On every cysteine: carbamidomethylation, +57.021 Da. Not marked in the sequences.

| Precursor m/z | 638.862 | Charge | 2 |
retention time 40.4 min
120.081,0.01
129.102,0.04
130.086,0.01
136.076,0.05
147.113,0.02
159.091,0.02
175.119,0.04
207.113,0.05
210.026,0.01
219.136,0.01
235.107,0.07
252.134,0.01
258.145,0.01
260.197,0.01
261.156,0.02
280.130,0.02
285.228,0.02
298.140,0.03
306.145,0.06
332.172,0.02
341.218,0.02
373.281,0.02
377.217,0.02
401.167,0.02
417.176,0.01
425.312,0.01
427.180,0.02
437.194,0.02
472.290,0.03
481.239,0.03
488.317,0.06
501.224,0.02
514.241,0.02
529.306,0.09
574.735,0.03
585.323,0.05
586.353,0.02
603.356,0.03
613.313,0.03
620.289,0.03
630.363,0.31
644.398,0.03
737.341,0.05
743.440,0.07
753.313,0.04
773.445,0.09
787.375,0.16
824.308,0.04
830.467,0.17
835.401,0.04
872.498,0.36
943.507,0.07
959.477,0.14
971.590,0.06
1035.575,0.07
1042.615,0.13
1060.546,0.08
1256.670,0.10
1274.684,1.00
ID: YAAVVEDGVLLK (near certain, 99%)
Modifications: none; Chemical formula: C59H97N13O18; Calculated mass: 1275.7075 Da; Intensity explained: 24%; Bond coverage: 8 of 11; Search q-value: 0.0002; From protein: glutaredoxin-dependent peroxiredoxin (CHLRE_02g080900v5, A8I7V2); Location: 184-195; Organism: Chlamydomonas reinhardtii; Order taken from the database: Y1-A2, D7-V9
Fragment annotation: 872.498 [y8]; 1042.615 [y10]; 773.445 [y7]; 235.107 [b2]; 306.145 [b3]; 207.113 [a2]; 136.076 [imm Y]; 129.102 [y1-H2O]; 644.398 [y6]; 147.113 [y1]; 373.281 [y3]; 401.167 [int. VEDG]; 341.218 [int. AAVV]; 260.197 [y2]; 130.086 [y1-NH3]

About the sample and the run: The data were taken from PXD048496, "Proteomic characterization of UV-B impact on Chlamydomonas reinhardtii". Source species: Chlamydomonas reinhardtii. Sample conditions: material: cells, membrane-enriched pellet; treatment: UV-B; time: 16 h; medium: High Salt Medium. Digestion of the proteins employed trypsin. Instrument = Q Exactive HF.